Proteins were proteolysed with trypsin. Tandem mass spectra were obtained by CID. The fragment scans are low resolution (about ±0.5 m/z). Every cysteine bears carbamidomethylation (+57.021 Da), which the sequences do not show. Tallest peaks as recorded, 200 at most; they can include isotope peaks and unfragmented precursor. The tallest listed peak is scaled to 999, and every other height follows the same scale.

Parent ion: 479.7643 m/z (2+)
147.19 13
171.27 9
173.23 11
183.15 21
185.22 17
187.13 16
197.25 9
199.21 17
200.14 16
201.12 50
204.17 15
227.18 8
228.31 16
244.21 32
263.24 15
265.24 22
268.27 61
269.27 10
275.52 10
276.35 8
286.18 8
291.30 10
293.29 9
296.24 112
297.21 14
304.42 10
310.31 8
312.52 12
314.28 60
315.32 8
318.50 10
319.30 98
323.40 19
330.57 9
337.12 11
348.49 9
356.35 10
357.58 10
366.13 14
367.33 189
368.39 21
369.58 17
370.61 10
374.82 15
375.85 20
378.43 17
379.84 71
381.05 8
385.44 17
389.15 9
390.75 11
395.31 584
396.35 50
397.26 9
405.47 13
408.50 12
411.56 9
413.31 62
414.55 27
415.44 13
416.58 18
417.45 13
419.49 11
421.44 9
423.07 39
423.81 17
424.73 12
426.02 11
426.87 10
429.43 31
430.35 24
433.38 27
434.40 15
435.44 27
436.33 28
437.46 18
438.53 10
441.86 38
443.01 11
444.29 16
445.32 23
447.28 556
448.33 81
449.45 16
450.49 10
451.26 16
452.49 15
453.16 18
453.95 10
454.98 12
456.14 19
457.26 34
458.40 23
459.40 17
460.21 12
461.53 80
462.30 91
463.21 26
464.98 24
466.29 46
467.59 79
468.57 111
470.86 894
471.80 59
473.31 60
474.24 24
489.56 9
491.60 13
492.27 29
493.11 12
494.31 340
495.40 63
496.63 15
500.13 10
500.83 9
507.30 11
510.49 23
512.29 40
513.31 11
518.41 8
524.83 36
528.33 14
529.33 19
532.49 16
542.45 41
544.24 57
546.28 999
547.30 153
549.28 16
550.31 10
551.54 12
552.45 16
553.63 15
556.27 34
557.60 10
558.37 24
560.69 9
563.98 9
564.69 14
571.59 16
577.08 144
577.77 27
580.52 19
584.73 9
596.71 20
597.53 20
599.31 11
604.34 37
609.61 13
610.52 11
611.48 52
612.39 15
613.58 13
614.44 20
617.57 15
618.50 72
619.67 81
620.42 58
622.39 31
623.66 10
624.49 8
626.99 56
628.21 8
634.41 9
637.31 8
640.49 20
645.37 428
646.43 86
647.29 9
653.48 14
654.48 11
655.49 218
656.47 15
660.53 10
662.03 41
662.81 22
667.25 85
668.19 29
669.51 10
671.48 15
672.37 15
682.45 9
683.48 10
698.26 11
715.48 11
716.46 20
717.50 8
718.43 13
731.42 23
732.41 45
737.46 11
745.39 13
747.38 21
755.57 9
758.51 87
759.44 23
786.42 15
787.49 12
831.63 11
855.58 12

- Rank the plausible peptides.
  EAIVVQDGK - high, 99%

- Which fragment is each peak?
  y3: 319.30
y4: 447.28
y5: 546.28
y6: 645.37
y7: 758.51
b2: 201.12
b3: 314.28
b4: 413.31
b5: 512.29
b2-H2O: 183.15
b3-H2O: 296.24
b4-H2O: 395.31
b5-H2O: 494.31
b6-H2O: 622.39
precursor-H2O++: 470.86
b4-H2O iso1: 396.35
y4 iso1: 448.33
b5-H2O iso1: 495.40
b5 iso1: 513.31
y5 iso1: 547.30
y6 iso1: 646.43
y7 iso1: 759.44

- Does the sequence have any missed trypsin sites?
  Zero missed sites.

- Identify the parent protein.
  Amidohydrolase 3 domain-containing protein (A0A8W8J3Z7), residues 32 to 40.

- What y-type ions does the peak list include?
  y3, y4, y5, y6 and y7.

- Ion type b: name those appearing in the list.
  b2, b3, b4 and b5.